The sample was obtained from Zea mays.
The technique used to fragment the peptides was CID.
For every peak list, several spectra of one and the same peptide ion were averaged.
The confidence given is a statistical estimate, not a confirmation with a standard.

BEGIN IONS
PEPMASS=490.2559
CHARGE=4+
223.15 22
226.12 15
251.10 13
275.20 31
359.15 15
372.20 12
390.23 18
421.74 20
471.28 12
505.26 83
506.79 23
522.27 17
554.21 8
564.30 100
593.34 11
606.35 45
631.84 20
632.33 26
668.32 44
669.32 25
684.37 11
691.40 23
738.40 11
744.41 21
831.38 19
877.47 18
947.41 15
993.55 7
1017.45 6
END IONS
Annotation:
m/z 275.20: y2
m/z 390.23: y3
m/z 505.26: y4
m/z 668.32: y5
m/z 831.38: y6
m/z 1017.45: y8
m/z 606.35: b5
m/z 372.20: b6 2+
m/z 421.74: b7 2+
m/z 471.28: b8 2+
m/z 506.79: b9 2+
m/z 564.30: b10 2+
m/z 223.15: a2
m/z 359.15: int DDK
m/z 669.32: y5 isotope
Candidate: HILELHVVADYYDDKK
Match confidence: 99%
Formula: C90H136N22O27; Calculated mass: 1956.9945 Da; Order taken from the database: H1-L5